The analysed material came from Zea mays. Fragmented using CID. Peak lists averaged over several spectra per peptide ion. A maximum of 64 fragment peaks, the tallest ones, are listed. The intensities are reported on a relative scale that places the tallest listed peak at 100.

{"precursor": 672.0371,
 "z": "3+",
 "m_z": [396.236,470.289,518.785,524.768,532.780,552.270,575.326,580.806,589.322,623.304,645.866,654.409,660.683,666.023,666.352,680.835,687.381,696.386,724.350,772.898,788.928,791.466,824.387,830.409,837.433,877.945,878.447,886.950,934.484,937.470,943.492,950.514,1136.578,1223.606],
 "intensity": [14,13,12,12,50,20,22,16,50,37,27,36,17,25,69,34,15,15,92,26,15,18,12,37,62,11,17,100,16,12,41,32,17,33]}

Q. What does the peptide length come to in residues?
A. The peptide is 18 residues long.

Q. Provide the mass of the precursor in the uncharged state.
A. The m/z less the proton mass (1.00728), all multiplied by 3, is 2013.089 Da.

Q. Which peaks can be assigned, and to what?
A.
ion	m/z
b7++	396.236
b4	470.289
b10++	532.780
y4	552.270
b11-NH3++	580.806
b11++	589.322
y5	623.304
b12++	645.866
b6	654.409
precursor-H2O+++	666.023
precursor-NH3+++	666.352
y12++	680.835
b13-H2O++	687.381
b13++	696.386
y6	724.350
y14++	772.898
b15++	788.928
b7	791.466
y15++	830.409
y7	837.433
y16-H2O++	877.945
y16-H2O++ isotope	878.447
y16++	886.950
b17++	934.484
y17++	943.492
y8	950.514
y10	1136.578
y11	1223.606

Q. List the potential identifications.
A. KIIDAIHSGELLTANYQK
Confidence: 0.99
Alternatives: none in contention

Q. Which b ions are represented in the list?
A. b4, b6, b7, b10, b11, b12, b13, b15 and b17.